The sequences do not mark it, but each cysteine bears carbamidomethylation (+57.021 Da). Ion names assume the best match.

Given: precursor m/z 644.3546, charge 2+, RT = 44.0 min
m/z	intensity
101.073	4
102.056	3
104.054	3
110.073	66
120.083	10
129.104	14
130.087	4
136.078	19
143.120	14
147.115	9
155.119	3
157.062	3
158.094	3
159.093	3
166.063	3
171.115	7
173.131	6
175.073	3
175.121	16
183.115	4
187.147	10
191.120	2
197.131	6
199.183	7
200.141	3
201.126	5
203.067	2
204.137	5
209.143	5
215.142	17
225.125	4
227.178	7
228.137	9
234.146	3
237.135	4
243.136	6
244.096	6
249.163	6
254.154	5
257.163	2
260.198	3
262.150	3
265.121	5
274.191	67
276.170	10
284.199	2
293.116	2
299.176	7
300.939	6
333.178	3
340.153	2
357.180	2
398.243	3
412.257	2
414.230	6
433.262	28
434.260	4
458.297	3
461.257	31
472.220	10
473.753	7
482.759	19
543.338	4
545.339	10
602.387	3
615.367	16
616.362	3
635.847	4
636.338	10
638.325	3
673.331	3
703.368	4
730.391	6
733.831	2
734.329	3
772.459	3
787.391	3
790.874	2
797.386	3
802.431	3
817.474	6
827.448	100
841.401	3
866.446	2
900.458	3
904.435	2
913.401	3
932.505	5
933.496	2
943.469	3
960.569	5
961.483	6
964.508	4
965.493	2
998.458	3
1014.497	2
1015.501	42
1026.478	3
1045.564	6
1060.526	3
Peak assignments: 827.448 -> y7, 274.191 -> y2, 110.073 -> Imm-H, 461.257 -> b4, 433.262 -> a4, 482.759 -> y8²⁺, 615.367 -> y5, 175.121 -> y1, 228.137 -> int(LN), 473.753 -> y8-H2O²⁺, 1045.564 -> y9-H2O, 197.131 -> a2, 414.230 -> y7²⁺, 730.391 -> y6, 209.143 -> int(VH-CO), 101.073 -> Imm-Q, 964.508 -> y8, 635.847 -> precursor-NH3²⁺, 237.135 -> int(VH), 225.125 -> b2, 673.331 -> b6, 200.141 -> int(LN-CO), 900.458 -> b8, 158.094 -> y1-NH3, 357.180 -> y6-NH3²⁺, 257.163 -> y2-NH3, 1014.497 -> b9
First choice: (pyro)-QIVHPDLNNVR
Assignment confidence: 99%
Elemental formula: C56H90N18O17 | Theoretical neutral mass: 1286.6731 Da | Mass error: +16.7 ppm | Precursor neutral mass: 1286.695 Da | Residues the ladder does not order: Q1-I2, L7-N8

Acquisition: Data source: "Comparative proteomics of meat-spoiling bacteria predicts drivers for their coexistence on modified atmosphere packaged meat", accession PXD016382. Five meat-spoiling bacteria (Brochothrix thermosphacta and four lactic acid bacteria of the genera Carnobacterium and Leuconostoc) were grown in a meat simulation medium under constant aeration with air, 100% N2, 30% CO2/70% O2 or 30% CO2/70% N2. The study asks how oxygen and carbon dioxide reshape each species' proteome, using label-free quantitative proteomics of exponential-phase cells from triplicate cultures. Digest: trypsin. Setup: Q Exactive HF-X, HCD.